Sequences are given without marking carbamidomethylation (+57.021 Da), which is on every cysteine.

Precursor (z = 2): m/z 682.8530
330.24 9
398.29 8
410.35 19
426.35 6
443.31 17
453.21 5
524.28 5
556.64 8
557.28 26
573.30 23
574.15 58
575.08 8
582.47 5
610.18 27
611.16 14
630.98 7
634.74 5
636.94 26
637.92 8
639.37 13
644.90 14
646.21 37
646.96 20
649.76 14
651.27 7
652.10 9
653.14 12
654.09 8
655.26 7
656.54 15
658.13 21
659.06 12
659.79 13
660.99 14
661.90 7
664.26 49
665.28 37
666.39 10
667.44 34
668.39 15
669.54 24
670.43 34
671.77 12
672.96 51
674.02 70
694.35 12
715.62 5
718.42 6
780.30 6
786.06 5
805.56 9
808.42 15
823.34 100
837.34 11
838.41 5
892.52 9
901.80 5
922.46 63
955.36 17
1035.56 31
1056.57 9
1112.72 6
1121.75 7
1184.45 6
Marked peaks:
y3 +TQR[Label:13C(6)] 410.35
y4 +F 557.28
y5 +H 694.35
y6 +E 823.34
y7 +V 922.46
y8 +L 1035.56
y9^2+ +Q 582.47
y10^2+ +N 639.37
b3 +SNQ 330.24
b4 +L 443.31
b7 +VEH 808.42
b8 +F 955.36
b9 +T 1056.57
b10 +Q 1184.45
b5-18 524.28
a7 780.30
prec-18^2+ 674.02
Possible identities:
1. SNQLVEHFTQR[Label:13C(6)] 0.99
Chemical formula: C52[13C]6H91N19O19 | Calculated monoisotopic mass: 1363.6940 Da | Error: -1.9 ppm | Matched intensity: 36% | Bonds covered: 10 of 10 | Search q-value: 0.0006 | Neutral mass: 1363.691 Da

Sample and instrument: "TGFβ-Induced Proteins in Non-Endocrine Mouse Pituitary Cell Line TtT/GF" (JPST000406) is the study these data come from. Biological source: Mus musculus. Experimental condition: strain: TtT/GF; material: cultured cells; silac mix: vehicle (light) and TGFβ (heavy); fraction: fraction 14. Enzymatic digestion was performed using trypsin. Instrument = LTQ Orbitrap. Low-resolution MS/MS; allow 0.5 m/z on fragment masses.